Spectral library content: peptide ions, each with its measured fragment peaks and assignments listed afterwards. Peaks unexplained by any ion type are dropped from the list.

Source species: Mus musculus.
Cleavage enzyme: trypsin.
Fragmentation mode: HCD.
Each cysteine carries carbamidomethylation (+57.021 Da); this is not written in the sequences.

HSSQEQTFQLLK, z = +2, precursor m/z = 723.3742
1. (101.072, 9) <imm Q>
2. (110.072, 100) <imm H>
3. (120.081, 30) <imm F>
4. (129.102, 23) <y1-H2O>
5. (130.087, 17) <y1-NH3>
6. (147.113, 26) <y1>
7. (197.104, 8) <a2>
8. (207.088, 8) <b2-H2O>
9. (225.098, 53) <b2>
10. (260.197, 22) <y2>
11. (276.135, 8) <internal-FQ>
12. (373.281, 9) <y3>
13. (390.667, 9) <b7-H2O²⁺>
14. (399.672, 7) <b7²⁺>
15. (697.291, 8) <b6>
16. (714.369, 11) <prec-H2O²⁺>
17. (714.869, 13) <prec-H2O²⁺ 13C>
18. (780.328, 9) <b7-H2O>
19. (798.338, 10) <b7>
20. (945.408, 8) <b8>
21. (1073.463, 15) <b9>
22. (1186.548, 9) <b10>
23. (1221.653, 11) <y10>
24. (1308.684, 9) <y11>
25. (1309.685, 10) <y11 13C>
Confidence in the match: secure, 99%

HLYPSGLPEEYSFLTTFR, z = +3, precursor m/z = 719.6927
1. (102.055, 13) <imm E>
2. (110.072, 21) <imm H>
3. (120.081, 93) <imm F>
4. (136.076, 70) <imm Y>
5. (171.113, 16) <internal-GL>
6. (175.119, 32) <y1>
7. (199.108, 44) <internal-PE-CO>
8. (223.155, 13) <a2>
9. (227.103, 85) <internal-PE>
10. (251.150, 36) <b2>
11. (305.161, 11) <y2-NH3>
12. (322.187, 13) <y2>
13. (356.145, 71) <internal-PEE>
14. (396.203, 40) <b3-H2O>
15. (414.214, 32) <b3>
16. (423.235, 27) <y3>
17. (524.283, 65) <y4>
18. (637.366, 59) <y5>
19. (655.321, 37) <b6>
20. (740.410, 34) <a7>
21. (750.393, 12) <b7-H2O>
22. (768.404, 100) <b7>
23. (784.439, 44) <y6>
24. (871.467, 64) <y7>
25. (994.503, 12) <b9>
26. (1034.531, 46) <y8>
27. (1123.544, 21) <b10>
28. (1163.573, 28) <y9>
29. (1292.617, 17) <y10>
30. (1389.666, 17) <y11>
Confidence in the match: secure, 99%

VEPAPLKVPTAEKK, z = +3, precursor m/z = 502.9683
1. (102.056, 19) <imm E>
2. (129.102, 64) <y1-H2O>
3. (147.113, 11) <y1>
4. (201.124, 100) <a2>
5. (229.118, 42) <b2>
6. (275.208, 14) <y2>
7. (337.198, 15) <y6²⁺>
8. (339.239, 19) <internal-PLK>
9. (438.308, 20) <internal-PLKV>
10. (555.848, 70) <y10²⁺>
11. (591.366, 15) <y11²⁺>
12. (639.894, 21) <y12²⁺>
13. (673.388, 57) <y6>
14. (772.456, 21) <y7>
15. (900.552, 20) <y8>
16. (1110.693, 10) <y10>
Confidence in the match: secure, 99%

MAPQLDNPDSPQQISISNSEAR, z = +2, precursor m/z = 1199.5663
1. (175.119, 31) <y1>
2. (226.118, 98) <internal-PQ>
3. (246.156, 21) <y2>
4. (339.203, 38) <internal-PQL>
5. (454.229, 90) <internal-PQLD>
6. (462.230, 13) <y4>
7. (568.272, 42) <internal-PQLDN>
8. (576.275, 16) <y5>
9. (663.305, 78) <y6>
10. (753.323, 11) <b7-NH3>
11. (770.349, 12) <b7>
12. (776.391, 21) <y7>
13. (863.421, 100) <y8>
14. (976.505, 28) <y9>
15. (1090.021, 14) <y20-NH3²⁺>
16. (1098.529, 43) <y20²⁺>
17. (1104.565, 19) <y10>
18. (1191.044, 59) <prec-NH3²⁺>
19. (1329.675, 67) <y12>
20. (1416.706, 45) <y13>
21. (1628.787, 63) <y15>
22. (1742.837, 15) <y16>
23. (1857.861, 12) <y17>
Confidence in the match: secure, 99%

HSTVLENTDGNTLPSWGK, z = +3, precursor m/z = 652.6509
1. (102.055, 8) <imm E>
2. (110.072, 26) <imm H>
3. (129.102, 12) <y1-H2O>
4. (147.113, 6) <y1>
5. (159.092, 25) <imm W>
6. (187.144, 20) <internal-TL-CO>
7. (198.087, 6) <internal-NT-H2O>
8. (204.134, 21) <y2>
9. (215.139, 6) <internal-TL>
10. (216.098, 8) <internal-NT>
11. (225.098, 14) <b2>
12. (287.653, 6) <y5²⁺>
13. (390.213, 17) <y3>
14. (407.203, 9) <b4-H2O>
15. (425.215, 22) <b4>
16. (477.246, 11) <y4>
17. (520.288, 6) <b5-H2O>
18. (538.299, 21) <b5>
19. (556.287, 7) <y5-H2O>
20. (574.299, 100) <y5>
21. (626.283, 9) <b12-H2O²⁺>
22. (667.341, 20) <b6>
23. (687.381, 11) <y6>
24. (781.385, 9) <b7>
25. (788.430, 8) <y7>
26. (959.494, 8) <y9>
Confidence in the match: secure, 99%

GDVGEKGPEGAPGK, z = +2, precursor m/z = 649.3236
1. (101.071, 9) <internal-GA-CO>
2. (127.087, 11) <internal-GP-CO>
3. (129.066, 6) <internal-GA>
4. (129.102, 33) <y1-H2O>
5. (130.086, 9) <y1-NH3>
6. (147.113, 15) <y1>
7. (155.081, 11) <internal-GP>
8. (187.071, 3) <internal-GE>
9. (204.134, 18) <y2>
10. (272.124, 3) <b3>
11. (283.176, 9) <y3-H2O>
12. (301.187, 100) <y3>
13. (329.145, 6) <b4>
14. (372.225, 8) <y4>
15. (420.733, 6) <y9²⁺>
16. (429.246, 11) <y5>
17. (458.188, 8) <b5>
18. (513.764, 11) <y11²⁺>
19. (540.278, 17) <y6-H2O>
20. (563.298, 29) <y12²⁺>
21. (640.315, 8) <prec-H2O²⁺>
22. (655.342, 3) <y7>
23. (712.362, 26) <y8>
24. (840.453, 13) <y9>
25. (869.405, 3) <b9>
26. (979.451, 6) <b11-H2O>
27. (997.460, 18) <b11>
28. (1026.519, 11) <y11>
Confidence in the match: secure, 99%